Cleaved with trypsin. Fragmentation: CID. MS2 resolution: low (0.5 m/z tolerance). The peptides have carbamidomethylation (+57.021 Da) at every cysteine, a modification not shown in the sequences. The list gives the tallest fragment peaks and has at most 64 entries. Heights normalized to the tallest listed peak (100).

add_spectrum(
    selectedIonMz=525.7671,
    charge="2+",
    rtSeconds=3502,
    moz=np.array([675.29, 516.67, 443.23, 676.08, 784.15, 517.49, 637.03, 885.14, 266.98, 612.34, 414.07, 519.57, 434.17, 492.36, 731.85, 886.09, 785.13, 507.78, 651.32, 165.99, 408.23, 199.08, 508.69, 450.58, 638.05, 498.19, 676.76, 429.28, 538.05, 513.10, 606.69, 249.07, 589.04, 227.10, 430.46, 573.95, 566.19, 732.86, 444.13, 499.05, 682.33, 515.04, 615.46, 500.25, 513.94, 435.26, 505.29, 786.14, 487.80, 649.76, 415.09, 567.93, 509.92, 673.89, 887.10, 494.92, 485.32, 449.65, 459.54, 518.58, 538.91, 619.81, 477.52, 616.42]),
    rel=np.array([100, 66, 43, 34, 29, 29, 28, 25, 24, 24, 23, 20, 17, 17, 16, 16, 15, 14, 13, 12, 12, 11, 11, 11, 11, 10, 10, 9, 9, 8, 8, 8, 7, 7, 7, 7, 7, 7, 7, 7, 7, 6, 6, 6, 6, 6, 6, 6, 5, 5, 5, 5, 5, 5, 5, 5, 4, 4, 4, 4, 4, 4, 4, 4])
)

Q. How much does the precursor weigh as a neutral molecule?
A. The expression (m/z − 1.00728) × 2 evaluates to 1049.520 Da.

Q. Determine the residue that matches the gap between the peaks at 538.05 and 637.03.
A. The observed gap, 98.98, agrees with the residue mass of valine (V), 99.07.

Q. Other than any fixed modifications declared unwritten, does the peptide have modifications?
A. The answer is no.

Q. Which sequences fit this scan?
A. VHDSVVFTF 98%

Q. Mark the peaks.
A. y1 = 165.99; y2-H2O = 249.07; y2 = 266.98; y3 = 414.07; y3 iso1 = 415.09; b8++ = 443.23; y4 = 513.10; precursor-H2O++ = 516.67; b5 = 538.05; b5 iso1 = 538.91; y5 = 612.34; b6 = 637.03; b6 iso1 = 638.05; b7 = 784.15; b7 iso1 = 785.13; b8 = 885.14; b8 iso1 = 886.09